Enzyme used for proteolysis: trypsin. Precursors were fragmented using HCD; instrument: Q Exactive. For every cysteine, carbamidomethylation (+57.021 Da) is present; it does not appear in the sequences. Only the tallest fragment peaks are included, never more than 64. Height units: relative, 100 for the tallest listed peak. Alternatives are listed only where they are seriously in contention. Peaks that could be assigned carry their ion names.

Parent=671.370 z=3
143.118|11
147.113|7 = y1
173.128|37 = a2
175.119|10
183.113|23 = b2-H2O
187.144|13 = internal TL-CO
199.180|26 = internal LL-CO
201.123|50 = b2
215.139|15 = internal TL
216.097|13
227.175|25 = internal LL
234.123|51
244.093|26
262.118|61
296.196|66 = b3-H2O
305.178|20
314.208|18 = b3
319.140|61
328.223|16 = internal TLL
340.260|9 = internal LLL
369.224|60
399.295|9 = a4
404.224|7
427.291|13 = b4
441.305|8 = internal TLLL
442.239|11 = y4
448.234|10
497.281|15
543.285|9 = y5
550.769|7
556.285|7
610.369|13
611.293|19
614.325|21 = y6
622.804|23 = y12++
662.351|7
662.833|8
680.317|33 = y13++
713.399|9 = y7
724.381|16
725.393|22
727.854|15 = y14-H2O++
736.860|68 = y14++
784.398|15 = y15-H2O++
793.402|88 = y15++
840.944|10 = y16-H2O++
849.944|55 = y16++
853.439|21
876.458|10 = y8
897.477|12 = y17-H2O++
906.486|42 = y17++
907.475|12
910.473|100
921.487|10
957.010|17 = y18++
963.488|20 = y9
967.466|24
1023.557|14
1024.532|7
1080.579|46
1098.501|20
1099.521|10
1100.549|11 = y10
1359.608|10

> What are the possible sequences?
  VTLLLLDGSHSYVATHTGK	0.90
Another precursor seems to contribute: NEMNELYCLR (2+, m/z 671.30): y1 175.12, b2 244.09, y3 448.23, y4 611.29, y5 724.38, y7 967.47, y8 1098.50